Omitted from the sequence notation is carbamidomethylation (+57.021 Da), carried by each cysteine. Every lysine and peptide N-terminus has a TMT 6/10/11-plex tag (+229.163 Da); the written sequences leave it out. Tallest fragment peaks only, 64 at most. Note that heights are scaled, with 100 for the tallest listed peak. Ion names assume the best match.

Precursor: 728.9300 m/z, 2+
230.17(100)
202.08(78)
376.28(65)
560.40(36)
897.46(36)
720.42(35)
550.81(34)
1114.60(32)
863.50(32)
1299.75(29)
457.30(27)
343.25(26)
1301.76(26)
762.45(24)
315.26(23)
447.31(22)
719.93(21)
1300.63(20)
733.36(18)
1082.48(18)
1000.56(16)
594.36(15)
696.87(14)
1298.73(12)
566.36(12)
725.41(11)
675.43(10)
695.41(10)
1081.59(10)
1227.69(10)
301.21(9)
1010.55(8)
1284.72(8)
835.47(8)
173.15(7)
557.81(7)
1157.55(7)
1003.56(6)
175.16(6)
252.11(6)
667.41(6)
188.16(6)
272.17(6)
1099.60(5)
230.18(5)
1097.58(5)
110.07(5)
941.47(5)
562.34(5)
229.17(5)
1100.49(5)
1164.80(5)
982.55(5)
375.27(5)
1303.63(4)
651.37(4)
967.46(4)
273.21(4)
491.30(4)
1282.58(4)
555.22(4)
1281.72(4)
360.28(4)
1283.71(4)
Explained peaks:
110.07 immonium H
230.17 cleaved tag
252.11 internal NH
315.26 a1
343.25 b1
376.28 y1
447.31 y2
457.30 b2
557.81 y8++
560.40 y3
566.36 a3
594.36 b3
667.41 a4
675.43 y4
695.41 b4
719.93 p-H2O++
720.42 p-NH3++
762.45 y5
863.50 y6
897.46 b6
982.55 y7-H2O
1000.56 y7
1010.55 b7
1081.59 b8
1097.58 y8-NH3
1114.60 y8
Suggested sequence: INHTSDIAK
Confidence: 99%
Modified residues: only the fixed ones; Calculated mass: 1455.8451 Da; Precursor mass error: +0.2 ppm; Matched intensity: 59%; Bonds covered: 8 of 8; Observed mass: 1455.845 Da; Residues the ladder does not order: none

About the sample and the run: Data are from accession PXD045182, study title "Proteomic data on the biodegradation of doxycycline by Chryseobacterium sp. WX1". Sample: Chryseobacterium sp. P567. The sample: strain: WX1; material: cells; time: 24 h; medium: doxycycline degradation medium. Proteins were cut into peptides with trypsin. Fragment spectra were generated by HCD and measured on Orbitrap Exploris 480.